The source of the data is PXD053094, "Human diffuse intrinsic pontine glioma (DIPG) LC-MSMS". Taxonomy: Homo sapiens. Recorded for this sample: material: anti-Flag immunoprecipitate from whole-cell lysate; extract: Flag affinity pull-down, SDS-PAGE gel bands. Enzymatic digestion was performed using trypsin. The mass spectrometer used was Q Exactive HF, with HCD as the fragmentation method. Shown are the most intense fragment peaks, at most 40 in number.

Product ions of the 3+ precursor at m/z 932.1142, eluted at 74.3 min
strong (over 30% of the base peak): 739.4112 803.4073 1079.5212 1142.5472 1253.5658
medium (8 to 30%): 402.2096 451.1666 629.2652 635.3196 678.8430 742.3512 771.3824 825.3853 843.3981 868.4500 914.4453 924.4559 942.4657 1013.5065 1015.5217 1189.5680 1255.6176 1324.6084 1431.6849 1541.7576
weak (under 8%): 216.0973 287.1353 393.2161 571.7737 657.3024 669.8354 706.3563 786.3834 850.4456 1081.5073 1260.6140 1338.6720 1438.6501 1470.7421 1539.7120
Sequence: AYHEQLTVAEITNAC(+71.04)FEPANQM(+15.99)VK (75%)
Neutral mass: 2793.321 Da
Ion assignments:
| m/z | ion |
|---|---|
| 803.41 | y7 |
| 1142.55 | b10 |
| 739.41 | y7-64 |
| 1253.57 | y10 |
| 1079.52 | y9 |
| 1013.51 | b9 |
| 924.46 | b8-18 |
| 942.47 | b8 |
| 1255.62 | b11 |
| 771.38 | b14(2+) |
| 742.35 | b6 |
| 914.45 | y8-18 |
| 1015.52 | y9-64 |
| 843.40 | b7 |
| 1541.76 | b14 |
| 1189.57 | y10-64 |
| 825.39 | b7-18 |
| 868.45 | y8-64 |
| 1324.61 | y11 |
| 402.21 | y7(2+) |
| 451.17 | int(C(+71.04)FE) |
| 629.27 | b5 |
| 635.32 | y5 |
| 678.84 | b12(2+) |
| 571.77 | b10(2+) |
| 786.38 | y7-17 |
| 216.10 | int(TN) |
| 669.84 | b12-18(2+) |
| 393.22 | y3 |
| 1438.65 | y12 |
| 657.30 | int(PANQM(+15.99)V) |
| 1338.67 | b12-18 |
| 706.36 | y6 |
| 287.14 | int(TNA) |